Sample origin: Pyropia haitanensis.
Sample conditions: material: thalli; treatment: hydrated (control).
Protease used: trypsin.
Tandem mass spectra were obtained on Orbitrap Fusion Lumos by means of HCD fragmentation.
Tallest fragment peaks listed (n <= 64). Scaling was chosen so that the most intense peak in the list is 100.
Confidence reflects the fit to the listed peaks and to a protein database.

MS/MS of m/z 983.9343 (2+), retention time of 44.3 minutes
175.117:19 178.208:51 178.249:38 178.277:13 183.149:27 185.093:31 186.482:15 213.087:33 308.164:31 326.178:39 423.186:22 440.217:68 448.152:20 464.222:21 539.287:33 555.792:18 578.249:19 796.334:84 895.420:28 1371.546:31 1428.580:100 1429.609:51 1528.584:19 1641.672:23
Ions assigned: 185.093 [a2], 213.087 [b2], 308.164 [b3-H2O], 423.186 [b4-NH3], 440.217 [b4], 448.152 [internal-SMND], 464.222 [y4], 539.287 [b5], 578.249 [y5], 796.334 [y7], 1371.546 [y12], 1428.580 [y13], 1641.672 [y15]
Likeliest peptide: DPLNVGSEEMVSMNDMAK (very likely)
Molecular formula: C79H131N21O31S3; Share of listed intensity explained: 62%; Observed mass: 1965.854 Da